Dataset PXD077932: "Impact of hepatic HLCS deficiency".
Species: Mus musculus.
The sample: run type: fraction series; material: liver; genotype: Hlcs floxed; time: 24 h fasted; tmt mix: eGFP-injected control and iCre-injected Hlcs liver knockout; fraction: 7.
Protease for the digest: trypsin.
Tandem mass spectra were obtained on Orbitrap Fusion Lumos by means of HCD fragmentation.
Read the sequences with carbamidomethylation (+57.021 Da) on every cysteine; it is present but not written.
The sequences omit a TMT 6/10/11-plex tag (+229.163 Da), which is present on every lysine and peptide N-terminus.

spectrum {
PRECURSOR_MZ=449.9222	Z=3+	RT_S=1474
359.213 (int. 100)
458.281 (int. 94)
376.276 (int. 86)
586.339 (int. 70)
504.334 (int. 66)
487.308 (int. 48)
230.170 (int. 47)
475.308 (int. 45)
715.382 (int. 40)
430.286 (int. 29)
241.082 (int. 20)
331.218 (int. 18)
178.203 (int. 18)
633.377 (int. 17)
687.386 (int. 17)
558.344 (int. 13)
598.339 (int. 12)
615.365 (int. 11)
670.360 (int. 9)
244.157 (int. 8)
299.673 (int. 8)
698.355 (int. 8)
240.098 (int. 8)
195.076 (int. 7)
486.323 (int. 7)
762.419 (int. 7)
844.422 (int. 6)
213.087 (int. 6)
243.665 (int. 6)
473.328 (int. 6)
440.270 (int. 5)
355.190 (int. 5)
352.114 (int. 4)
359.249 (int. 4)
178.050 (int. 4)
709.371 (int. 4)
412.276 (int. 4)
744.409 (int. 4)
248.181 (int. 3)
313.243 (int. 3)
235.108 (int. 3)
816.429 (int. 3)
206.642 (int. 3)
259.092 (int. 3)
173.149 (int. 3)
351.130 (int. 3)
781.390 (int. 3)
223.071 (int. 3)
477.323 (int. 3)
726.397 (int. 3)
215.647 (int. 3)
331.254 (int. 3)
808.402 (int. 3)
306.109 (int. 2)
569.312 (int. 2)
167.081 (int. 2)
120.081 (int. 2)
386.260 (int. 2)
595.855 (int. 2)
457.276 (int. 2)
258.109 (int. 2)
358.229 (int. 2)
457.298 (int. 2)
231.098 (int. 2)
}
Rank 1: EVQEEQK
Estimated confidence: 98%
Formula: C52[13C]8H100N12[15N]2O20
Monoisotopic mass: 1346.7447 Da
Bonds covered: 6 of 6
Taxon: Mus musculus
Measured neutral mass: 1346.745 Da
Peak assignments:
* 359.21 = b1
* 458.28 = b2
* 376.28 = y1
* 586.34 = b3
* 504.33 = y2
* 487.31 = y2-17
* 230.17 = cleaved tag
* 715.38 = b4
* 430.29 = a2
* 241.08 = int. EE-18
* 331.22 = a1
* 633.38 = y3
* 687.39 = a4
* 558.34 = a3
* 615.37 = y3-18
* 244.16 = y2-17(2+)
* 698.36 = b4-17
* 240.10 = int. QE-18
* 486.32 = y2-18
* 762.42 = y4
* 844.42 = b5
* 440.27 = b2-18
* 359.25 = y1-17
* 744.41 = y4-18
* 816.43 = a5
* 259.09 = int. EE
* 569.31 = b3-17
* 258.11 = int. QE
* 231.10 = int. EE-28